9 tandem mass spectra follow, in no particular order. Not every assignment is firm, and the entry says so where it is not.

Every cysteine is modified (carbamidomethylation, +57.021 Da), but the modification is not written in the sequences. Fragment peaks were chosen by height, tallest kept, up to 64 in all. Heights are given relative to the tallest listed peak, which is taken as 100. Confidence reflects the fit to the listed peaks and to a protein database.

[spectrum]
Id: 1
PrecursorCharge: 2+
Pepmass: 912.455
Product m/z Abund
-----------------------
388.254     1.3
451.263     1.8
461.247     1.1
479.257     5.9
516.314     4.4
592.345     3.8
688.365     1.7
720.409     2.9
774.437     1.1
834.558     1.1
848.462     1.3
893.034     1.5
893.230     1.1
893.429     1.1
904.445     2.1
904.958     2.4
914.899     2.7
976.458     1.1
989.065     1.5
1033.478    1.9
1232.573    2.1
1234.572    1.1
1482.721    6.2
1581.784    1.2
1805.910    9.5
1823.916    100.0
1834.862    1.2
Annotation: b4 479.257 | b8 893.429 | b4-H2O 461.247
Call: LHVEEGDILYAM[Oxidation]YVR
Probability: 0.60
Other possibilities: another sequence or form, 0.40

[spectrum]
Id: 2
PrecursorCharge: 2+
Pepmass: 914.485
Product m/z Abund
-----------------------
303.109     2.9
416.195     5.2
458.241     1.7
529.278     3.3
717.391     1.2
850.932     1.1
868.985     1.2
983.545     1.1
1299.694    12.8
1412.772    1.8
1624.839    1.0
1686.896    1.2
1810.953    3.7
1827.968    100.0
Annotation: precursor 1827.968 | y11 1299.694 | b4 416.195 | b5 529.278 | b3 303.109 | y12 1412.772 | int. ACLL 458.241 | y6 717.391 | b14 1624.839
Call: AACLLPKLDELRDEGK
Probability: 0.90
Other possibilities: none in contention
Calculated monoisotopic mass: 1826.9560 Da; Matched intensity: 94%; Source protein: Albumin (ALB, P02768); Location: 199-214; Protein's organism: Homo sapiens; Order not fixed by the main ion series: A1-C3, P6-E10, L11-E14, G15-K16

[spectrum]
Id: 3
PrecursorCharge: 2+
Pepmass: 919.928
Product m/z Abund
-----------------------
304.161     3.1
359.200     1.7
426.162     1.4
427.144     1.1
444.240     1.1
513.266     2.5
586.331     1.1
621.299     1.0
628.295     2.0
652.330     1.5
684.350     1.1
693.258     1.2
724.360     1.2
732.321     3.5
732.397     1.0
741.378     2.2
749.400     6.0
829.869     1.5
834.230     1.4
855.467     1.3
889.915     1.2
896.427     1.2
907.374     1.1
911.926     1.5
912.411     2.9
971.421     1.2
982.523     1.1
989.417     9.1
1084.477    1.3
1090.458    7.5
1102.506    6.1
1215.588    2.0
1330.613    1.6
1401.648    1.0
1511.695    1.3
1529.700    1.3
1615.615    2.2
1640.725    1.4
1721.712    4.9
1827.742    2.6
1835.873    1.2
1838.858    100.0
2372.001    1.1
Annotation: precursor 1838.858 | y9 1090.458 | b6 749.400 | y2 304.161 | y5 693.258 | b3-H2O 444.240
Call: KFWSSLPSNVCNDER
Probability: 0.60
Other possibilities: another sequence or form, 0.40

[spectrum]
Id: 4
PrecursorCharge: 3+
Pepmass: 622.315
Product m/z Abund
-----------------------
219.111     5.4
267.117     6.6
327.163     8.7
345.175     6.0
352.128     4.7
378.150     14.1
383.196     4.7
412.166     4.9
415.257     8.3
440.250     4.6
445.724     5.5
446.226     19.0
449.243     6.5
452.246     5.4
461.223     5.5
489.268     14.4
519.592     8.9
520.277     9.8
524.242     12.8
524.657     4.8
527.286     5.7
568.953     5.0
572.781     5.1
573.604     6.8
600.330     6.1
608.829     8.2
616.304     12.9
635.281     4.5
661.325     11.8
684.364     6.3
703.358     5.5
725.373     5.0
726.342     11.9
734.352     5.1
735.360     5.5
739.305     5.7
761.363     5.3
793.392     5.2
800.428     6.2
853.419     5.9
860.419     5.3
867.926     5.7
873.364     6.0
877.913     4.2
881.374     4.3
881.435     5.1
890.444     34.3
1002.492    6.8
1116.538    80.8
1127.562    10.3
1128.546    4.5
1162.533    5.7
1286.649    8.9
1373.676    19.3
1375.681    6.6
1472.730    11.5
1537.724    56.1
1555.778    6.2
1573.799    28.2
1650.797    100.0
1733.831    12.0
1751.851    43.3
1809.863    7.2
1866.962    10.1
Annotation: y16 1650.797 | y15 1537.724 | y17 1751.851 | y5 489.268 | y17-H2O 1733.831 | y13++ 661.325 | y11 1127.562 | b4 415.257 | y7 703.358 | b11-H2O++ 572.781
Call: LTLSEGHPETPVDGDLGK
Probability: 0.99
Other possibilities: none in contention
Calculated monoisotopic mass: 1863.9214 Da; Matched intensity: 34%; Source protein: Protein prune homolog 2 (PRUNE2, Q8WUY3); Location: 2322-2339; Protein's organism: Homo sapiens; Order not fixed by the main ion series: G6-H7, P8-P11, V12-D13, G14-K18

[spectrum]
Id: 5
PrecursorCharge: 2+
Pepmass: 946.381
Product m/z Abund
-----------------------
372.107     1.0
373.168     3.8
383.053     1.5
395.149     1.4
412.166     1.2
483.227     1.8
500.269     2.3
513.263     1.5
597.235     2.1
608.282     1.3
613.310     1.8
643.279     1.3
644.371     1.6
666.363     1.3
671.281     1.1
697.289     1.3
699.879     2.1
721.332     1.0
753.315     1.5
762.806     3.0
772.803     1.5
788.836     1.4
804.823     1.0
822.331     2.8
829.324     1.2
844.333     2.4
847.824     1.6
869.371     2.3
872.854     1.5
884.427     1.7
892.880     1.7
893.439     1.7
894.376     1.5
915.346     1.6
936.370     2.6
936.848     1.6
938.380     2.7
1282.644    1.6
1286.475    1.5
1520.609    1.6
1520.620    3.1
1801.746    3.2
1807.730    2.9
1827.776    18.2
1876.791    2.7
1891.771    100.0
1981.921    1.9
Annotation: precursor 1891.771 | y11 1520.609 | y9 1286.475 | y12++ 829.324
Call: AYHPHCFTCVM[Oxidation]CHR
Probability: 0.60
Other possibilities: another sequence or form, 0.40

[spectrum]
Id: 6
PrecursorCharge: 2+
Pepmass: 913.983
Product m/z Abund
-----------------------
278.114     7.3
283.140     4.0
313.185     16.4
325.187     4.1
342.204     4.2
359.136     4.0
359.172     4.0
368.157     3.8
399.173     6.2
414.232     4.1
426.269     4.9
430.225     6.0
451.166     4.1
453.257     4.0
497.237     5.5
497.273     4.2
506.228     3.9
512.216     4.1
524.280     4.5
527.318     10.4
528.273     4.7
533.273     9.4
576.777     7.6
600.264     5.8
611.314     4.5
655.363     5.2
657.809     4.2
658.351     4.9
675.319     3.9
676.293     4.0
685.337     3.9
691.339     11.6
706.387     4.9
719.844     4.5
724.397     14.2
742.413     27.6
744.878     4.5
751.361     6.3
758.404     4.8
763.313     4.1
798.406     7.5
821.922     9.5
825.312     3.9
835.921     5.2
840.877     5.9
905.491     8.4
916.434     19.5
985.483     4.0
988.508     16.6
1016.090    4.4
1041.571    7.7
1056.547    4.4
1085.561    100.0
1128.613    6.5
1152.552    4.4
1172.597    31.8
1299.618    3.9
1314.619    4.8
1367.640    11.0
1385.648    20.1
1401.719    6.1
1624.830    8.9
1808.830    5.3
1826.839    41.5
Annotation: y9 1085.561 | b7 742.413 | int. AQI 313.185 | b7-H2O 724.397 | b5 527.318 | int. AQII 426.269 | b4 414.232 | b3-H2O 283.140 | b9 985.483
Call: TAQIINTQDLEKSHTK
Probability: 0.90
Other possibilities: none in contention
Calculated monoisotopic mass: 1825.9534 Da; Matched intensity: 31%; Source protein: Centromere-associated protein E (CENPE, Q02224); Location: 1262-1277; Protein's organism: Homo sapiens; Order not fixed by the main ion series: T1-I4, N6-T7, Q8-D9, L10-K16

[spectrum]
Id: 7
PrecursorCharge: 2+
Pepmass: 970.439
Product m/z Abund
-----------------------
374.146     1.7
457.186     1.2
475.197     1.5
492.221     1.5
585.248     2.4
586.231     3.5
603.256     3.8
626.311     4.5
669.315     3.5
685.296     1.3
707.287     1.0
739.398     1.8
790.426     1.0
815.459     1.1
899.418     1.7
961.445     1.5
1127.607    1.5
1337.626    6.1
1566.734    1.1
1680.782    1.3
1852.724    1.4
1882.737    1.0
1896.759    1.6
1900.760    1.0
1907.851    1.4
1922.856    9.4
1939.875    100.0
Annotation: precursor 1939.875 | y11 1337.626 | y5 626.311 | b5 603.256 | y11++ 669.315 | b5-NH3 586.231 | b5-H2O 585.248 | y6 739.398 | b3 374.146 | y7 899.418 | b4 475.197 | precursor-H2O++ 961.445 | y14 1680.782 | b4-H2O 457.186 | y13 1566.734
Call: CVNTQPGFHCLPCPPR
Probability: 0.90
Other possibilities: none in contention
Calculated monoisotopic mass: 1938.8651 Da; Matched intensity: 85%; Source protein: Thrombospondin-2 (THBS2, P35442); Location: 610-625; Protein's organism: Homo sapiens; Order not fixed by the main ion series: C1-V2, P6-H9, P12-R16

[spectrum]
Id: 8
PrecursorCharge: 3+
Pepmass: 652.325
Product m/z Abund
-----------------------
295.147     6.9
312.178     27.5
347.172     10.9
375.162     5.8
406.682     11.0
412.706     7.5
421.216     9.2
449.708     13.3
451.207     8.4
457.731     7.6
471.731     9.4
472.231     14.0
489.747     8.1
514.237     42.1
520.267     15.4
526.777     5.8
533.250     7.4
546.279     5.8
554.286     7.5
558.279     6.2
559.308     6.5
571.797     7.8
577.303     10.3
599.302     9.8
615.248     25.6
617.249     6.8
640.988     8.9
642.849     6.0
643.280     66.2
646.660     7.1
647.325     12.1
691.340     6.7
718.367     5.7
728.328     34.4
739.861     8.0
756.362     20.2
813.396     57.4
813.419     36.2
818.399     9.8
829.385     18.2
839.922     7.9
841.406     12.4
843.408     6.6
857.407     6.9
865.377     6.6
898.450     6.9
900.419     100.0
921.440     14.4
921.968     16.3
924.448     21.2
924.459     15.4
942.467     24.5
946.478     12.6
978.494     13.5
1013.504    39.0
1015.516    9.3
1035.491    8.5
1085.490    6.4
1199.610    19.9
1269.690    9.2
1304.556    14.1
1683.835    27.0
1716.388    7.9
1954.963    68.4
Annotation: y8 900.419 | precursor 1954.963 | y5 643.280 | y7 813.396 | y4 514.237 | y9 1013.504 | a8 813.419 | b7 728.328 | y2 312.178 | b9 942.467 | b9-H2O 924.448 | y6 756.362 | b12 1199.610 | y17++ 921.440 | b8 841.406 | b9++ 471.731 | b8++ 421.216 | b11++ 571.797 | b8-NH3++ 412.706 | precursor-NH3+++ 646.660 | y2-NH3 295.147
Call: IGGDRNDITLSGLESDHR
Probability: 0.99
Other possibilities: none in contention
Calculated monoisotopic mass: 1953.9504 Da; Matched intensity: 59%; Source protein: Tenascin-X (TNXB, P22105); Location: 1927-1944; Protein's organism: Homo sapiens; Order not fixed by the main ion series: G2-D7, S15-D16, H17-R18

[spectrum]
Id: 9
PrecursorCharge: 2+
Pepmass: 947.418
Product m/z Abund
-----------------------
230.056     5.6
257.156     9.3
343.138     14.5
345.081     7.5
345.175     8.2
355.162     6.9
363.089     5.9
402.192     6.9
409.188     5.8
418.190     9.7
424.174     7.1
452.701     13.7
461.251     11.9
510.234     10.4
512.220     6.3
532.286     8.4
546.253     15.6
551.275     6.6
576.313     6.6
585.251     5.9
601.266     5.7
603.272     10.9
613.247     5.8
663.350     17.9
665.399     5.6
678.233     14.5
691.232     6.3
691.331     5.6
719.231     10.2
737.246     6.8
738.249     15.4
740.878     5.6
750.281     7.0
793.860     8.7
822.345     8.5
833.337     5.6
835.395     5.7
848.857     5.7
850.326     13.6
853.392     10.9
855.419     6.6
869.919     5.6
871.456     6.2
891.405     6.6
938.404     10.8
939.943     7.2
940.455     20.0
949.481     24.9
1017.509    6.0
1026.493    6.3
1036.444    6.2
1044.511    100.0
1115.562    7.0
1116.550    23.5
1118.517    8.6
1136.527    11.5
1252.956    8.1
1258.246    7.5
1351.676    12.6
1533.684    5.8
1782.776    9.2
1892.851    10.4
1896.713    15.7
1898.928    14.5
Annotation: y9 1044.511 | b6 678.233 | b8 850.326 | y3 461.251 | precursor-H2O++ 938.404 | y4 532.286 | y9-H2O 1026.493 | y14 1533.684
Call: LSCSDDTAPESQAAWQK
Probability: 0.90
Other possibilities: none in contention
Calculated monoisotopic mass: 1892.8211 Da; Matched intensity: 25%; Source protein: Papilin (PAPLN, O95428); Location: 929-945; Protein's organism: Homo sapiens; Order not fixed by the main ion series: L1-C3, S4-D6, T7-A8, P9-A13, W15-K17

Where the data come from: Origin (species): Homo sapiens. Digest: trypsin. Spectra from timsTOF Pro. The software merged each recognised isotope cluster into one peak at charge 1.